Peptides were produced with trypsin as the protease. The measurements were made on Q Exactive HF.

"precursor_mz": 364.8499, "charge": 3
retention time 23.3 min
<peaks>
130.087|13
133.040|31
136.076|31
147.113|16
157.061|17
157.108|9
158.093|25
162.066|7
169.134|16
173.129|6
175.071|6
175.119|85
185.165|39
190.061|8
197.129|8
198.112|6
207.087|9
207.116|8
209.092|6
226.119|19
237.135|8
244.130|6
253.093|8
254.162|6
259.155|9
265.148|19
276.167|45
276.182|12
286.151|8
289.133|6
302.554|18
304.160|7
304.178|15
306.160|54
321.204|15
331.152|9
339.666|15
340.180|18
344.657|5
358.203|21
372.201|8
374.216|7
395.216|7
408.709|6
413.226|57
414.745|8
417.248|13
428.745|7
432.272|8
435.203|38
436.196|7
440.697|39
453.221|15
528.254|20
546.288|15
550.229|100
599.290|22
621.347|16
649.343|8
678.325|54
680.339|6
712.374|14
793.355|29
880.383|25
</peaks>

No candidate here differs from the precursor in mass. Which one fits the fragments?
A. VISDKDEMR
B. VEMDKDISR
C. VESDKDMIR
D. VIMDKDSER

A, sequence VISDKDEMR. Totals of matched b and y ions: 9 for A, 1 for B, 1 for C and 4 for D.

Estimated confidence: very strong, 99%
Peak identities: y1-H2O+ = 157.11, y1-NH3+ = 158.09, y1+ = 175.12, a2+ = 185.17, int(DK) = 244.13, y2-NH3+ = 289.13, y2+ = 306.16, y5-NH3++ = 331.15, y5++ = 339.67, y3+ = 435.20, y7++ = 440.70, y4+ = 550.23, y5+ = 678.33, y6+ = 793.36, y7+ = 880.38